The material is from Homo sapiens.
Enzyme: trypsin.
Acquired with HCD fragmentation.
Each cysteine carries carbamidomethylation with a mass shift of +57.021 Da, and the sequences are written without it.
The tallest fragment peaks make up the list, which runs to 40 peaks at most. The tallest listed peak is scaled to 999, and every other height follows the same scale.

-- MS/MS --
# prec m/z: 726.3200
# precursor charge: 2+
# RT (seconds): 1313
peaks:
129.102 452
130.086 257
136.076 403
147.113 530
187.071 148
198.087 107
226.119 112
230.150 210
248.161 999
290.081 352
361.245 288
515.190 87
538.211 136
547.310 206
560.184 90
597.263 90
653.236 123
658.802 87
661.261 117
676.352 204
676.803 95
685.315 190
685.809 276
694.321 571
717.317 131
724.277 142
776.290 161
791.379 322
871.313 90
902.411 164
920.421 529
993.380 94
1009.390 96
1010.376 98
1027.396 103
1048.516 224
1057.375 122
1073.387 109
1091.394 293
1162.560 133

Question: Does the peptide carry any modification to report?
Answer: Modified: yes (carbamylation on the N-terminus and deamidation on N1).

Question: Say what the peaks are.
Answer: y2+ (248.161), y1+ (147.113), y8+ (920.421), y1-H2O+ (129.102), b2+ (290.081), y7+ (791.379), b9+ (1091.394), y3+ (361.245), y1-NH3+ (130.086), y9+ (1048.516), y2-H2O+ (230.150), y5+ (547.310), y6+ (676.352), y8-H2O+ (902.411), b6+ (776.290), internal EG (187.071), y10+ (1162.560), precursor-H2O++ (717.317), b5+ (661.261), b9-H2O+ (1073.387), b4-NH3+ (515.190)

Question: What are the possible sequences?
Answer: (carb)-N(deam)MNKEDEGEITK
Probability: 99%